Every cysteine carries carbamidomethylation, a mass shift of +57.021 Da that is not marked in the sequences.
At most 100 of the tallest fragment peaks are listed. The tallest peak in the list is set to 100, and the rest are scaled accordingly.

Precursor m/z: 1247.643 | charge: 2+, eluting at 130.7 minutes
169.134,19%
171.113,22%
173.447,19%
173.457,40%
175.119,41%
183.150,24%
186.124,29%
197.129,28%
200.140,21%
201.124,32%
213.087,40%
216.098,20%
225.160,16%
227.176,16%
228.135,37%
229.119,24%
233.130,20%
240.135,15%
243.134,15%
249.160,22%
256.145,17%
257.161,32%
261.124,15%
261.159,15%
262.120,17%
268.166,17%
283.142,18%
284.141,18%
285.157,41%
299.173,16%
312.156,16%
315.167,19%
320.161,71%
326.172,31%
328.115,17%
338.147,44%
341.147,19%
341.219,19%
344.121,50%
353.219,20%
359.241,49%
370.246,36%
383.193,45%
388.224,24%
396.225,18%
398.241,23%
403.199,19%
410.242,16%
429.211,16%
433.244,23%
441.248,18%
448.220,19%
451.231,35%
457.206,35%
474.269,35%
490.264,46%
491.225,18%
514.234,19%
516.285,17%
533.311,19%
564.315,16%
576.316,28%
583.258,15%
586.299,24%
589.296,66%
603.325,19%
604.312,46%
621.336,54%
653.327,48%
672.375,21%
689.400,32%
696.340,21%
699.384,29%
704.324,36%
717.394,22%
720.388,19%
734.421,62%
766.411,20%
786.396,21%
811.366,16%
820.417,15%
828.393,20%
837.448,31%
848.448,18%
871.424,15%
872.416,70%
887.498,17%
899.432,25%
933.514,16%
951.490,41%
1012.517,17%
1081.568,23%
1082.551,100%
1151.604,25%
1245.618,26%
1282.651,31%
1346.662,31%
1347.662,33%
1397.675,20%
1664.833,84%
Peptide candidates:
1. GVYIGGGILPGIDMSINALYGNTAK (fairly high, 90%)
Modifications: none; Explained intensity: 33%; Bonds covered: 13 of 24; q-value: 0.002; Protein match: Type III pantothenate kinase (coaX, Q8RFE4); Residues: 145-169; Organism: Fusobacterium nucleatum; Neutral mass: 2493.271 Da
Peak identities: y16 = 1664.83; b3 = 320.16; y6 = 653.33; b7 = 604.31; b5 = 490.26; int PGID = 383.19; y9 = 951.49; int IGGG = 285.16; int IGG = 228.14; y2-NH3 = 201.12; a8 = 689.40; y8 = 837.45; y12 = 1282.65; b8-H2O = 699.38; a7 = 576.32; y11 = 1151.60; b7-H2O = 586.30; b4 = 433.24; b8 = 717.39; y2-H2O = 200.14; y7 = 766.41; y13 = 1397.68; int PGIDM = 514.23; int LYGN = 448.22; int GGIL = 341.22; int SIN = 315.17; int LPG = 268.17; int INA = 299.17; y8-NH3 = 820.42

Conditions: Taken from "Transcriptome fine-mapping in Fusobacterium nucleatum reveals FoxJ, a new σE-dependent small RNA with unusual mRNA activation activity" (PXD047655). Sample species: Fusobacterium nucleatum subsp. nucleatum ATCC 23726. Sample conditions: strain: ATCC 23726; material: cells; genome: NZ_CP028109.1. Proteins were digested with trypsin. Spectra from Orbitrap Fusion, fragmentation method HCD.